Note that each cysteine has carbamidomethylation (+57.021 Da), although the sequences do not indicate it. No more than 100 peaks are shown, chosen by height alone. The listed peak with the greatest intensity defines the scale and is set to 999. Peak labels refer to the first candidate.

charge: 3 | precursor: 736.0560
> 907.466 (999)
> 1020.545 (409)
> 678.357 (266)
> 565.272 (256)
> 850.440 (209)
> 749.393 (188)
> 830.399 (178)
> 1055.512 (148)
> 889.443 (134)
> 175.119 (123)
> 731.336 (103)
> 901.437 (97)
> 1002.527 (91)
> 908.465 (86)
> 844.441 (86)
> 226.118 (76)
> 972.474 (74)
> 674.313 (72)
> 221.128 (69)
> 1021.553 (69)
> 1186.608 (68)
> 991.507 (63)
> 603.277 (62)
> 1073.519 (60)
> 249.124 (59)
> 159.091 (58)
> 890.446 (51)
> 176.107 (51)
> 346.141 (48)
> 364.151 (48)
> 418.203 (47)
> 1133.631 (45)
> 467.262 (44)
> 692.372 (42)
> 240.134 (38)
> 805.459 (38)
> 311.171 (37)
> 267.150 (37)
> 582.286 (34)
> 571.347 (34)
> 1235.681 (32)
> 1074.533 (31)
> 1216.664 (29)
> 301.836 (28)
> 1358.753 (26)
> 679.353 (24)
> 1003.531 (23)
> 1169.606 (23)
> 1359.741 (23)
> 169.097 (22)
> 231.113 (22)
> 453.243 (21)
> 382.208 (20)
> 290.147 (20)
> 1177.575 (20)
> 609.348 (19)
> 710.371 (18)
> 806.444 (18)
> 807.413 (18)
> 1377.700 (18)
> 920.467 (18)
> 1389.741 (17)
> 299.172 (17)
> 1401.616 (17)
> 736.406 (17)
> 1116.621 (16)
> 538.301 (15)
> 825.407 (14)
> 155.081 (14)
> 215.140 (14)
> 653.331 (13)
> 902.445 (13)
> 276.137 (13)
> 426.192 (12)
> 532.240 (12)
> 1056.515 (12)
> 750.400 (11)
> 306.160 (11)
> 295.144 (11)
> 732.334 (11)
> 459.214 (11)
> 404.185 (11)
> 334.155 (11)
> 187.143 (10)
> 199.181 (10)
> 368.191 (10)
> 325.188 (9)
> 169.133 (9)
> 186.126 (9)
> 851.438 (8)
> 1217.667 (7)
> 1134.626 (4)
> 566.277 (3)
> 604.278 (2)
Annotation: y1 = 175.12 | y2 = 290.15 | y3 = 418.20 | y4 = 565.27 | y5 = 678.36 | y6 = 749.39 | y7 = 850.44 | y8 = 907.47 | y9 = 1020.55 | y10 = 1133.63 | b2 = 249.12 | b3 = 364.15 | b5 = 532.24 | b6 = 603.28 | b7 = 674.31 | b8 = 731.34 | b9 = 830.40 | b10 = 901.44 | b11 = 972.47 | b12 = 1073.52 | b13 = 1186.61 | y8-H2O = 889.44 | y9-H2O = 1002.53 | y11-H2O = 1216.66 | y13-H2O = 1358.75 | b2-H2O = 231.11 | b3-H2O = 346.14 | b12-H2O = 1055.51 | a2 = 221.13 | int. PA = 169.10 | int. TL-CO = 187.14 | int. TL = 215.14 | int. PAA = 240.13 | int. AAGV = 299.17 | int. PAAA = 311.17 | int. PAAAG = 368.19 | int. PAAAGV = 467.26 | y4 iso1 = 566.28 | b6 iso1 = 604.28 | b8 iso1 = 732.33 | y6 iso1 = 750.40 | y7 iso1 = 851.44 | y8-H2O iso1 = 890.45 | b10 iso1 = 902.45 | y8 iso1 = 908.47 | y9-H2O iso1 = 1003.53 | y9 iso1 = 1021.55 | b12-H2O iso1 = 1056.52 | y10 iso1 = 1134.63 | y11-H2O iso1 = 1217.67
What it could be:
1) FTDPAAAGVAATLIGTALFQDR (99%)
Elemental formula: C99H156N26O31; Bonds covered: 19 of 21; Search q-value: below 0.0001; Protein: Involucrin repeat protein (SMACR_04816, A0A8S8ZXQ8); Residues the ladder does not order: F1-T2, P4-A5

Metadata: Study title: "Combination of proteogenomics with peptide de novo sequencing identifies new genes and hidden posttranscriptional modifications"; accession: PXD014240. Organism: Sordaria macrospora. Proteins were proteolysed with trypsin.